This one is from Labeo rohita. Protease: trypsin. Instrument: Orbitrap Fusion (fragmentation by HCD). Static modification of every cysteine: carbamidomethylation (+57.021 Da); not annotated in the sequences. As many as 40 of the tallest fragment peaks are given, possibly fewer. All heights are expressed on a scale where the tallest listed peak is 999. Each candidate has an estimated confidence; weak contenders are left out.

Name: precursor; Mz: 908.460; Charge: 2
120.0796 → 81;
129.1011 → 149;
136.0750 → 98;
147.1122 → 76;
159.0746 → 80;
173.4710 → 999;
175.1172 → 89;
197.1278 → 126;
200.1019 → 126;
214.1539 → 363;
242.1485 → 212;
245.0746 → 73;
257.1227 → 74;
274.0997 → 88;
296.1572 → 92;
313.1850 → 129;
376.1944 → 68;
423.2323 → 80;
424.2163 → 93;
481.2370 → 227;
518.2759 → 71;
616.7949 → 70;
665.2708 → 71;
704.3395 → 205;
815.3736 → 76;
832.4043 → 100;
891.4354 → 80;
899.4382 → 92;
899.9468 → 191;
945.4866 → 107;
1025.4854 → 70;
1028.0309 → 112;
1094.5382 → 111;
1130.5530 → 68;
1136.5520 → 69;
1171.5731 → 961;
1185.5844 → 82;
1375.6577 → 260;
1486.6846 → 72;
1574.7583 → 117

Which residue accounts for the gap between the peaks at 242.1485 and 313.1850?
The gap is 71.0365, which matches alanine (A), residue mass 71.0371.

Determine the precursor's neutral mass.
That works out to 1814.905 Da: (m/z − 1.00728) × 2.

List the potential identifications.
QIAQGFPELQGELEEK
Estimated confidence: almost certain, 99%

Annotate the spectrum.
| m/z | ion |
|---|---|
| 147.1122 | y1 |
| 518.2759 | y4 |
| 704.3395 | y6 |
| 832.4043 | y7 |
| 945.4866 | y8 |
| 1171.5731 | y10 |
| 1375.6577 | y12 |
| 1574.7583 | y14 |
| 242.1485 | b2 |
| 313.1850 | b3 |
| 129.1011 | y1-H2O |
| 815.3736 | y7-NH3 |
| 1486.6846 | y13-NH3 |
| 296.1572 | b3-NH3 |
| 423.2323 | b4-H2O |
| 424.2163 | b4-NH3 |
| 481.2370 | b5-NH3 |
| 1094.5382 | b10-H2O |
| 214.1539 | a2 |
| 899.4382 | prec-H2O++ |
| 899.9468 | prec-NH3++ |
| 200.1019 | int. AQ |
| 257.1227 | int. AQG |
| 120.0796 | imm(F) |

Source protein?
Zinc-binding protein A33 (H4Q32_004326, A0ABQ8MY51), residues 665 to 680 (shared; other genes: 2).

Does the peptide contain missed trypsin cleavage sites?
Missed cleavages: none.